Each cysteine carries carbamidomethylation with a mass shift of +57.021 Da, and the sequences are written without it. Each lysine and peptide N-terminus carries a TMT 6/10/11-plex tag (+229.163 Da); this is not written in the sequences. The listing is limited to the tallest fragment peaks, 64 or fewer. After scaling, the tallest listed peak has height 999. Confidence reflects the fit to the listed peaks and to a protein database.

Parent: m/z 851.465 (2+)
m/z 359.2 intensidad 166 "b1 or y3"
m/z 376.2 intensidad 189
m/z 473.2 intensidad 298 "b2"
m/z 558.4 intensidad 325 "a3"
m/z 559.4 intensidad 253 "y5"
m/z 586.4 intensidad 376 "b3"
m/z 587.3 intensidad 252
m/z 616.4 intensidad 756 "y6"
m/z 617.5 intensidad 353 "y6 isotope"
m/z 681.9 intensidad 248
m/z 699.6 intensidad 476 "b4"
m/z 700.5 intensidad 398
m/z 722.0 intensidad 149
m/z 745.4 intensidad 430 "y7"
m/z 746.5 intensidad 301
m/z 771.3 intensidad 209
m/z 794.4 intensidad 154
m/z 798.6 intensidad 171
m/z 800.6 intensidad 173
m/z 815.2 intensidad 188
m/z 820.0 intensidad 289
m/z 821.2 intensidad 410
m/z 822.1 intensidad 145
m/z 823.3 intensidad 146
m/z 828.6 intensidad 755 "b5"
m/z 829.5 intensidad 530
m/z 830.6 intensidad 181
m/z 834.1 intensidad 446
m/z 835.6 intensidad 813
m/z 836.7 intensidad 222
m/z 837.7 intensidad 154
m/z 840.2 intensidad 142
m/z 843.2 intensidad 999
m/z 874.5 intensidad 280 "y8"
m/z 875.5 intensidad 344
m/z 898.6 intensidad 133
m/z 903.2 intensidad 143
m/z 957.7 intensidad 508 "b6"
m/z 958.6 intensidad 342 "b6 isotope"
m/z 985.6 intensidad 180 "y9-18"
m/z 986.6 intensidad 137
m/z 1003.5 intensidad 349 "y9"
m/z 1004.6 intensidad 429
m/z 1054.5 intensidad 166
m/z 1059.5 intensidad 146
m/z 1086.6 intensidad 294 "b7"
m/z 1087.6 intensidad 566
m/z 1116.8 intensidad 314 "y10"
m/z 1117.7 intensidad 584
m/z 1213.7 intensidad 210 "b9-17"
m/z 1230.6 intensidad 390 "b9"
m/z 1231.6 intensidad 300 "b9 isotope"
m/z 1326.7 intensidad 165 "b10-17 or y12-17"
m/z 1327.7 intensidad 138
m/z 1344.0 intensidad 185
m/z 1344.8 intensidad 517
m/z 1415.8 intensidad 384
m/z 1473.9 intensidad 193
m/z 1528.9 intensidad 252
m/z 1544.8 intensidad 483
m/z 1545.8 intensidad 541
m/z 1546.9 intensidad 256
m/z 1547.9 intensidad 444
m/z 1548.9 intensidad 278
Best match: ENLLEEQ[Deamidated]GSIALR (99%)
Calculated mass: 1700.9148 Da; Matched intensity: 36%; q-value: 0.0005; From protein: Spectrin alpha chain, non-erythrocytic 1 (SPTAN1, Q13813); Protein's organism: Homo sapiens; Measured neutral mass: 1700.915 Da; Residues whose order the peaks leave open: E1-N2, I10-R13

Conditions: The sample under study is from Homo sapiens. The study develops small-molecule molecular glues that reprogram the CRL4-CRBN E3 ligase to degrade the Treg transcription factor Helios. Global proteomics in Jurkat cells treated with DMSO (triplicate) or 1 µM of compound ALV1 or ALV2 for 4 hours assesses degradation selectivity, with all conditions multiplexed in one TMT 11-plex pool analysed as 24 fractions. Sample conditions: run type: fraction series; strain: Jurkat; material: cells; health: T-cell acute lymphoblastic leukemia cell line; time: 4 hours; tmt channels: vehicle (DMSO) x3, ALV1 1 µM, ALV2 1 µM; fraction: 15. Proteins were digested with trypsin. Acquisition: CID on Orbitrap Fusion Lumos. Fragment m/z values are accurate only to about 0.5.